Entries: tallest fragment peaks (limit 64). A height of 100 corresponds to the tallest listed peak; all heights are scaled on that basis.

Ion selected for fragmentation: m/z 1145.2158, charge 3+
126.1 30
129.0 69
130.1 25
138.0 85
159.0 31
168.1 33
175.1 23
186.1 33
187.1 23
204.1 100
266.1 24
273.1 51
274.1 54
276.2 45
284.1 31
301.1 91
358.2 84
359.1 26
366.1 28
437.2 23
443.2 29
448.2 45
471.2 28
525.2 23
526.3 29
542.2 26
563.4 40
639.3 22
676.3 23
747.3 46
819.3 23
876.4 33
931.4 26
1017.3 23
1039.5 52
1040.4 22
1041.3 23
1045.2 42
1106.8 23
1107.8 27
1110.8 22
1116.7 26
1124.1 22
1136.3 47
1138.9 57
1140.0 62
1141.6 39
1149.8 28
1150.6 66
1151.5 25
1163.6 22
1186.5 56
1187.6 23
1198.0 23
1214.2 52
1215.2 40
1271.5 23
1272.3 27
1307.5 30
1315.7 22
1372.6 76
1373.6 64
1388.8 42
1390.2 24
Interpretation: NWGLSVYADKPETTKEQLGEFYEALDC[+57.0215]LR selected as M+1 - tentative, 60% / NWGLSVYADKPETTKEQ[+0.9840]LGEFYEALDC[+57.0215]LR - speculative, 25%
Either deamidation, or the instrument picked a heavier isotope.
Measured neutral mass: 3432.626 Da (M+1 peak)
What each peak is, taking the likeliest candidate: y1 (175.1); y3 (448.2); y4 (563.4); y5 (676.3); y6 (747.3); y7 (876.4); y8 (1039.5); y9 (1186.5); y10 (1315.7); y11 (1372.6); y20 2+ (1214.2); y21 2+ (1271.5); y22 2+ (1307.5); y23 2+ (1388.8); y27 3+ (1045.2); b2 (301.1); b3 (358.2); b4 (471.2); b20 2+ (1124.1); b21 2+ (1198.0); b2-NH3 (284.1); b6-H2O (639.3); a2 (273.1); precursor-H2O 3+ (1138.9); imm W (159.0); b3 isotope (359.1); y8 isotope (1040.4); y9 isotope (1187.6); y11 isotope (1373.6)

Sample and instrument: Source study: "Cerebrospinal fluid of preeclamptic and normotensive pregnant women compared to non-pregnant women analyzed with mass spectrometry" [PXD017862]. The sample derives from Homo sapiens. Sample conditions: material: cerebrospinal fluid; clinical group: non-pregnant. The proteins underwent trypsin digestion. The mass spectrometer used was Orbitrap Fusion Lumos, with HCD as the fragmentation method. MS2 resolution: low (0.5 m/z tolerance).